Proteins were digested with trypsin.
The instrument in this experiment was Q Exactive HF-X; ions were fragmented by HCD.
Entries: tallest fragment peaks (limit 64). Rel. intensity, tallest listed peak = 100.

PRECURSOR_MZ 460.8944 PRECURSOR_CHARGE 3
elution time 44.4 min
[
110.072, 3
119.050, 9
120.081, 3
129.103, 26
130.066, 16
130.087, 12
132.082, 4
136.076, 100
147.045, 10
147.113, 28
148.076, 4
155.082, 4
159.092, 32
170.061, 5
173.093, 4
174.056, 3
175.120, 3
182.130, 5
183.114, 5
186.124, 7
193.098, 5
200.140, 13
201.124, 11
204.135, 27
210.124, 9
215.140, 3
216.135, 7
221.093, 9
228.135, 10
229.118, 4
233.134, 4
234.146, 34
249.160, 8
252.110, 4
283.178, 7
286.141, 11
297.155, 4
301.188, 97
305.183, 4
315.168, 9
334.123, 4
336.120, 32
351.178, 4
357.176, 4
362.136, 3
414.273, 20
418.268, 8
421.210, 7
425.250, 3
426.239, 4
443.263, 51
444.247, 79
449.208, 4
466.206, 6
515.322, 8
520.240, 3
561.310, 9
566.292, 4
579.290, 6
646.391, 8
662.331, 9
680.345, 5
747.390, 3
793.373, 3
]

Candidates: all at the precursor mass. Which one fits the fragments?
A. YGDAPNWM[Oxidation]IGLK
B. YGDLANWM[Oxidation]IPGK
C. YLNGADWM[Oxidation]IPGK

YGDLANWM[Oxidation]IPGK, candidate B.

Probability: 99%
Assigned peaks: y1 147.113, y2 204.135, y3 301.188, y4 414.273, y5 561.310, y6 747.390, b2 221.093, b3 336.120, b4 449.208, b5 520.240, y1-H2O 129.103, y1-NH3 130.087, y2-H2O 186.124, y3-H2O 283.178, a2 193.098, a4 421.210, int(PG) 155.082, int(DL-CO) 201.124, int(DL) 229.118, int(GDL) 286.141, int(WM[Oxidation]) 334.123, int(GDLA) 357.176, Y immonium 136.076, W immonium 159.092